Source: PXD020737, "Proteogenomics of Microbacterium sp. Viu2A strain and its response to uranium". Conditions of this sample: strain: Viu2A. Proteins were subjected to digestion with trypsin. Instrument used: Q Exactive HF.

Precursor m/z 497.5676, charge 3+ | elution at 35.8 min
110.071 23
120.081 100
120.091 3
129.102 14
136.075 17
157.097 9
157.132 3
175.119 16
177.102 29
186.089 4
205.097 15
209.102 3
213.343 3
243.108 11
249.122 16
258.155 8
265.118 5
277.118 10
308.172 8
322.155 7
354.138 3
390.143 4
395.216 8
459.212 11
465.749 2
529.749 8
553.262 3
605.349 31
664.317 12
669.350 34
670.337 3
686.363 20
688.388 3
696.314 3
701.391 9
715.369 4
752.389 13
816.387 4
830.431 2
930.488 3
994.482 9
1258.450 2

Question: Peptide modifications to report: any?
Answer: Modified: yes (oxidation on M8 and oxidation on M12).

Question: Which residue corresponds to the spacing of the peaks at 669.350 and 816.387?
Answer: The residue matching the gap of 147.037 is methionine (M) with oxidation, residue mass 147.035.

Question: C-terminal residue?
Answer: Arginine, symbol R.

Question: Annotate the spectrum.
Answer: y1 at 175.12, y2 at 322.16, y3 at 459.21, y5 at 669.35, y6 at 816.39, y9 2+ at 529.75, y12 2+ at 696.31, b2 at 157.10, y2-CH4SO at 258.16, y3-CH4SO at 395.22, y5-CH4SO at 605.35, y6-CH4SO at 752.39, y12-CH4SO 2+ at 664.32, a2 at 129.10, int(GF-CO) at 177.10, int(GQ) at 186.09, int(GF) at 205.10, int(GGQ) at 243.11, int(FE-CO) at 249.12, int(FE) at 277.12, int(GGQM(+15.99)) at 390.14, H immonium at 110.07, F immonium at 120.08

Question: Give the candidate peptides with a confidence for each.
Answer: VGFEGGQM(+15.99)PLHM(+15.99)R (almost certain, 99%)

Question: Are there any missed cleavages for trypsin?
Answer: Missed cleavages: none.

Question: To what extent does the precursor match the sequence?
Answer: Computed m/z 497.5675, giving +0.2 ppm error.

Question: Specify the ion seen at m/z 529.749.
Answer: The peak at m/z 529.749 is the ion y9 2+, which here means the last 9 residues (GGQMPLHMR), charge 2+.

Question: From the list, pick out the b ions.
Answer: b2.